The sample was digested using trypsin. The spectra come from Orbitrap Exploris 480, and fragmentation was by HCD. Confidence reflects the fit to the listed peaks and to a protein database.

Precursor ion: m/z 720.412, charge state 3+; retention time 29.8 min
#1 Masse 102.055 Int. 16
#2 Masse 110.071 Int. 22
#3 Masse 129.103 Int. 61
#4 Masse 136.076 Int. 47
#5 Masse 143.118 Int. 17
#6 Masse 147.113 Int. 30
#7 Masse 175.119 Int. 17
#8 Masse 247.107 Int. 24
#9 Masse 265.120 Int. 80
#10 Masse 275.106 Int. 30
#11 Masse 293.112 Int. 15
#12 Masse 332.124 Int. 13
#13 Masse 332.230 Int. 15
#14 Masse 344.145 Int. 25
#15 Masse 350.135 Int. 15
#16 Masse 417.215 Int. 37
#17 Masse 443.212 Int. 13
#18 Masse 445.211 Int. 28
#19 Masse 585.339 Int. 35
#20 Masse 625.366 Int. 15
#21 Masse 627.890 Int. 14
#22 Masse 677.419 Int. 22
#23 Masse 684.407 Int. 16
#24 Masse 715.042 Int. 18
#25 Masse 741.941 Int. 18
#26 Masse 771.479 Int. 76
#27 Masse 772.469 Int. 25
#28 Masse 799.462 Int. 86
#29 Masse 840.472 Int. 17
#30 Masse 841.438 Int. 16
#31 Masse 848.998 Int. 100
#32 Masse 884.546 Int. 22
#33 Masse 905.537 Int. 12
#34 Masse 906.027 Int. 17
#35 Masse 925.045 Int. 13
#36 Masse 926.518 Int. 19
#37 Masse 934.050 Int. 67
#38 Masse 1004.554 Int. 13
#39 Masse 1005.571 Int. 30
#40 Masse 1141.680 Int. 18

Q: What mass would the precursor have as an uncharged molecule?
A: It is 2158.214 Da, since (m/z − 1.00728) × 3 gives that value.

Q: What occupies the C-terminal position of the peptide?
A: Residue: lysine (K).

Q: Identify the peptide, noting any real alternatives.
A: EYGLVDEVIEKIPVKDGKK
Est. probability: 0.99

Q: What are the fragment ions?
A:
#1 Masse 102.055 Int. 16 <a1>
#2 Masse 110.071 Int. 22 <?>
#3 Masse 129.103 Int. 61 <y1-H2O>
#4 Masse 136.076 Int. 47 <imm. Y>
#5 Masse 143.118 Int. 17 <?>
#6 Masse 147.113 Int. 30 <y1>
#7 Masse 175.119 Int. 17 <?>
#8 Masse 247.107 Int. 24 <?>
#9 Masse 265.120 Int. 80 <a2>
#10 Masse 275.106 Int. 30 <b2-H2O>
#11 Masse 293.112 Int. 15 <b2>
#12 Masse 332.124 Int. 13 <b3-H2O>
#13 Masse 332.230 Int. 15 <y3>
#14 Masse 344.145 Int. 25 <int VDE>
#15 Masse 350.135 Int. 15 <b3>
#16 Masse 417.215 Int. 37 <?>
#17 Masse 443.212 Int. 13 <int VDEV>
#18 Masse 445.211 Int. 28 <b4-H2O>
#19 Masse 585.339 Int. 35 <?>
#20 Masse 625.366 Int. 15 <int PVKDGK>
#21 Masse 627.890 Int. 14 <y11²⁺>
#22 Masse 677.419 Int. 22 <y12²⁺>
#23 Masse 684.407 Int. 16 <?>
#24 Masse 715.042 Int. 18 <?>
#25 Masse 741.941 Int. 18 <y13²⁺>
#26 Masse 771.479 Int. 76 <y7>
#27 Masse 772.469 Int. 25 <?>
#28 Masse 799.462 Int. 86 <y14²⁺>
#29 Masse 840.472 Int. 17 <y15-NH3²⁺>
#30 Masse 841.438 Int. 16 <?>
#31 Masse 848.998 Int. 100 <y15²⁺>
#32 Masse 884.546 Int. 22 <y8>
#33 Masse 905.537 Int. 12 <y16²⁺>
#34 Masse 906.027 Int. 17 <?>
#35 Masse 925.045 Int. 13 <y17-H2O²⁺>
#36 Masse 926.518 Int. 19 <?>
#37 Masse 934.050 Int. 67 <y17²⁺>
#38 Masse 1004.554 Int. 13 <?>
#39 Masse 1005.571 Int. 30 <?>
#40 Masse 1141.680 Int. 18 <y10>

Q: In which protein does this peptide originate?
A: ATP-dependent Clp protease proteolytic subunit (clpP, A0A8S0WKV6), residues 186 to 204.

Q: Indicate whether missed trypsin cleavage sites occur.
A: missed=3; after K11, K15 and K18.

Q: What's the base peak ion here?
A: The m/z 848.998 peak is y15²⁺, meaning the last 15 residues (VDEVIEKIPVKDGKK), charge 2+.